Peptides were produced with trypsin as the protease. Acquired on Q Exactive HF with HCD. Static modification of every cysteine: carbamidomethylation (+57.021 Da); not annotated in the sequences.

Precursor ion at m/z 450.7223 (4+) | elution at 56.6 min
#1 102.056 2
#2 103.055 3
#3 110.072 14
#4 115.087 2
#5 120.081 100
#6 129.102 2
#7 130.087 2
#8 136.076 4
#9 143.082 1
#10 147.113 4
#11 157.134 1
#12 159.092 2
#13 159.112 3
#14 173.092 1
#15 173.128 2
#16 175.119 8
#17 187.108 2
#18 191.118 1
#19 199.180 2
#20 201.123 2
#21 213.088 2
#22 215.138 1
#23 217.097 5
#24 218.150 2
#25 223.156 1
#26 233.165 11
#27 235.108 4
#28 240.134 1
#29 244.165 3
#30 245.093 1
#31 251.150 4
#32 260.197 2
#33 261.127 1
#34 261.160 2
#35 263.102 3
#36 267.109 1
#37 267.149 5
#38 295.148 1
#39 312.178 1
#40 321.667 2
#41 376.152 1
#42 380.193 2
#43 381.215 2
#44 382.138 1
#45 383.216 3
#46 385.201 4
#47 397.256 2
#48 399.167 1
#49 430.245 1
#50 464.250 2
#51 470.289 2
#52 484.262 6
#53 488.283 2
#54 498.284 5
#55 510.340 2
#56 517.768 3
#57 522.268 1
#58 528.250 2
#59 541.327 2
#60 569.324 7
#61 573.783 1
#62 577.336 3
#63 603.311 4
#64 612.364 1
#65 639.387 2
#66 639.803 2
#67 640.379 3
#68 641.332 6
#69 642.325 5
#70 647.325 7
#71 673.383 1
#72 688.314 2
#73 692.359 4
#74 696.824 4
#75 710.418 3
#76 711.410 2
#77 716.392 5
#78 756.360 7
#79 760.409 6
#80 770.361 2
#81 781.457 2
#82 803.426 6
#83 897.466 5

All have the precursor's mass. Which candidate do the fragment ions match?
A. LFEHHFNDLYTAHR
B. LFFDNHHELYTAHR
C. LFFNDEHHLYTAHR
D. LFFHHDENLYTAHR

C (LFFNDEHHLYTAHR). Matched b and y fragment ions: 8 for A, 9 for B, 13 for C and 9 for D.

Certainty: 99%
Assigned peaks: 175.12: y1 | 312.18: y2 | 383.22: y3 | 484.26: y4 | 647.33: y5 | 760.41: y6 | 897.47: y7 | 517.77: y8^2 | 639.80: y10^2 | 696.82: y11^2 | 770.36: y12^2 | 261.16: b2 | 522.27: b4 | 295.15: y2-17 | 688.31: y11-17^2 | 233.17: a2 | 173.09: internal-TA | 223.16: internal-HL-28 | 251.15: internal-HL | 267.11: internal-EH | 382.14: internal-DEH | 102.06: imm E | 110.07: imm H | 120.08: imm F | 136.08: imm Y